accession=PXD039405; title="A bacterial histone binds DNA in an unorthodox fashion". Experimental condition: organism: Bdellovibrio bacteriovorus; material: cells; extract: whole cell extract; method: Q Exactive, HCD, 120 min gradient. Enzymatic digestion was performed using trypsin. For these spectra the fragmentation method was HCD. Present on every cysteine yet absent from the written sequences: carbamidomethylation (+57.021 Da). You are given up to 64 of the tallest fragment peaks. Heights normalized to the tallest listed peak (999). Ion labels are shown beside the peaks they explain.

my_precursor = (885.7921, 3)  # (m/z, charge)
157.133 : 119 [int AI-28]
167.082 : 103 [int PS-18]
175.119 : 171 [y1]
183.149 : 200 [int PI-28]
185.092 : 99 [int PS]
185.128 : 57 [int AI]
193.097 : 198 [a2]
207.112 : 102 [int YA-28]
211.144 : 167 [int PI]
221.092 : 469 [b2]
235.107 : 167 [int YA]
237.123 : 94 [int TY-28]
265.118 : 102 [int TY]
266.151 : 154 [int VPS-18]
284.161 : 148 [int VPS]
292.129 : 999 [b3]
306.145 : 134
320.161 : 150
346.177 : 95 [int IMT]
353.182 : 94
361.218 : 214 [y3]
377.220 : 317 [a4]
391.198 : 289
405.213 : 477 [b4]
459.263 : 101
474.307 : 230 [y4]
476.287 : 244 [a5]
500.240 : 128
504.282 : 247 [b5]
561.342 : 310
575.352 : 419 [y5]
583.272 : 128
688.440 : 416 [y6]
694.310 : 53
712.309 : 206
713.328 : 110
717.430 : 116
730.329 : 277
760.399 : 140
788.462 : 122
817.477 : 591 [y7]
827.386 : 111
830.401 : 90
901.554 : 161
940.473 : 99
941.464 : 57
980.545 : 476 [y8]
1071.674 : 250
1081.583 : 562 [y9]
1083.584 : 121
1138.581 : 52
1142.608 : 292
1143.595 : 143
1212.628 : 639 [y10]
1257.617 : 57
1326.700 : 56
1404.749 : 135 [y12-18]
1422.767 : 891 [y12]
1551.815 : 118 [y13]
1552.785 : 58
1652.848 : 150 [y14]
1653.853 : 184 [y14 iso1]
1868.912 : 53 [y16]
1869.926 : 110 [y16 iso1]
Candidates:
1. GYAIVPSVSETEPIMTYELTLSVR (0.99)
Elemental formula: C119H191N27O39S
Calculated monoisotopic mass: 2654.3513 Da
Precursor mass error: +1.2 ppm
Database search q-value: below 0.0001
From protein: DUF4442 domain-containing protein (B9G79_08340, A0A1Z3N836)
Position in protein: 132-155
Species: Bdellovibrio bacteriovorus
Order not shown by the fragments: G1-Y2, P6-V8, S9-E10, P13-I14, S22-V23